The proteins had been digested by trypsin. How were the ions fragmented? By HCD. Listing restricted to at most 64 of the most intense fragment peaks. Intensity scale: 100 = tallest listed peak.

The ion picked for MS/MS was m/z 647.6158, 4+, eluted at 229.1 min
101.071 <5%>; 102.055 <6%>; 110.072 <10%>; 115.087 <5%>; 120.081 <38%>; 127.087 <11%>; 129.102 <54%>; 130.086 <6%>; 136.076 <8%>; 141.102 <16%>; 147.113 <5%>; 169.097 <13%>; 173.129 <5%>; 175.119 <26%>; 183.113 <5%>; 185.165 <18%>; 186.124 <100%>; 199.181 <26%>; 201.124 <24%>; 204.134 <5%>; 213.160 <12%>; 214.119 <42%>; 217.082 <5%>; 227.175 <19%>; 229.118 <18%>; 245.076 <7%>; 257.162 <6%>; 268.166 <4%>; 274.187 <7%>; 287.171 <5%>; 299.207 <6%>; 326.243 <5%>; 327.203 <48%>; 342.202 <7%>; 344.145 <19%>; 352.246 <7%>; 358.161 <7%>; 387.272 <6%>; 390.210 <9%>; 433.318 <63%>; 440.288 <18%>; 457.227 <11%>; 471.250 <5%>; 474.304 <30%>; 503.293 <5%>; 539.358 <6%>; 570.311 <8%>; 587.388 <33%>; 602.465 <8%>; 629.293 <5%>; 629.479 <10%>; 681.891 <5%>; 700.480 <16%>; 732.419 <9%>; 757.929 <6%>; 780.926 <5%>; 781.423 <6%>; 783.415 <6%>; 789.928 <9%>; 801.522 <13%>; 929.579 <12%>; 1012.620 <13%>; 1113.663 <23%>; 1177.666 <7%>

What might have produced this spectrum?
NVLIVEDIIDTGKTM[Oxidation]QTLLSLVR 0.99

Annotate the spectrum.
imm(Q) 101.071, imm(E) 102.055, internal-LS-28 173.129, y1 175.119, internal-LS-18 183.113, internal-VL-28 185.165, a2 186.124, internal-LI-28 199.181, internal-LS 201.124, internal-VL 213.160, b2 214.119, internal-DT 217.082, internal-LI 227.175, internal-VE 229.118, internal-ED 245.076, y2-17 257.162, y2 274.187, internal-TGK 287.171, a3 299.207, internal-VLI 326.243, b3 327.203, internal-IVE 342.202, internal-VED 344.145, internal-EDI 358.161, y3 387.272, b4 440.288, internal-IVED 457.227, y4 474.304, b5 539.358, y5 587.388, y12^2 681.891, y6 700.480, y13^2 732.419, y14-64^2 757.929, y14-18^2 780.926, y14-17^2 781.423, y14^2 789.928, y7 801.522, y8 929.579, y9-64 1012.620, y10-64 1113.663, y10 1177.666

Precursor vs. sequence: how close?
Expected m/z 647.6148; deviation +1.5 ppm.

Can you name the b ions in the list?
b2, b3, b4 and b5.

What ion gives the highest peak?
Identity of m/z 186.124: a2 - the first 2 residues (NV), charge 1+, minus CO.